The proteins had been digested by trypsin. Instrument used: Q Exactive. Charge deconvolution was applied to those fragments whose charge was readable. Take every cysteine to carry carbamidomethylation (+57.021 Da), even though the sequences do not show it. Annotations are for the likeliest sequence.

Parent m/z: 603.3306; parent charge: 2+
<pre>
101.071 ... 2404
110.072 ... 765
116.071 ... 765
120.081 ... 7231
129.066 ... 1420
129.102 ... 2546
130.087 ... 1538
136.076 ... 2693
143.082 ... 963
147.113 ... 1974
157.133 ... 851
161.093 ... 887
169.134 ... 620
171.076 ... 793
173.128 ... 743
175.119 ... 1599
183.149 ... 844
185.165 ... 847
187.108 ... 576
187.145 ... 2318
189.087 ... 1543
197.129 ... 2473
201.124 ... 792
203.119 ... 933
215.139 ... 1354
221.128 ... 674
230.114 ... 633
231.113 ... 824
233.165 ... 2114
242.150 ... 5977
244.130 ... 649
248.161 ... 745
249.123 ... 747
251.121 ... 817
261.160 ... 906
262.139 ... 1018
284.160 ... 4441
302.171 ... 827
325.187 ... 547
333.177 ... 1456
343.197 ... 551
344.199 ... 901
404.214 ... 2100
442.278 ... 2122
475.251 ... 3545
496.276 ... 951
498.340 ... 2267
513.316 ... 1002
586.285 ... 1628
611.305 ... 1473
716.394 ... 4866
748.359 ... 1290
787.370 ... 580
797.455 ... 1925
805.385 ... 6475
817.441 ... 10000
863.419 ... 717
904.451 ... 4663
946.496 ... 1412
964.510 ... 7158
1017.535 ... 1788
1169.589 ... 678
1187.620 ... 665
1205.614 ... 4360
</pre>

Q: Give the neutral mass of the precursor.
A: The neutral mass is 1204.647 Da, from (m/z − 1.00728) × 2.

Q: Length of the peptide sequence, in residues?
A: The peptide has 12 residues.

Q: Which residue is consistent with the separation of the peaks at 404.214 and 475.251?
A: The separation is 71.037, consistent with alanine (A) at residue mass 71.037.

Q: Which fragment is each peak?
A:
ion	m/z
y(1)+ +K	147.11
y(2)+ +S[Formyl]	262.14
y(3)+ +A	333.18
y(4)+ +A	404.21
y(5)+ +A	475.25
y(7)+ +LQ	716.39
y(8)+ +T	817.44
y(9)+ +F	964.51
b(2)+ +GA	129.07
b(3)+ +L	242.15
y(1)-H2O+	129.10
y(1)-NH3+	130.09
y(2)-H2O+	244.13
y(6)-NH3+	586.29
y(9)-H2O+	946.50
a(2)+	101.07
int. AA	143.08
int. TL-CO	187.15
int. TL-H2O	197.13
int. TL	215.14
int. FT-CO	221.13
int. FT-H2O	231.11
int. LF-CO	233.17
int. FT	249.12
int. LF	261.16
int. TLQ-H2O	325.19
int. TLQ	343.20
immonium F	120.08

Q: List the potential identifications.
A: GALFTLQAAAS[Formyl]K
Estimated confidence: 0.90

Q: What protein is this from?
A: Variant surface glycoprotein MITAT 1.2 (P26332), residues 53 to 64.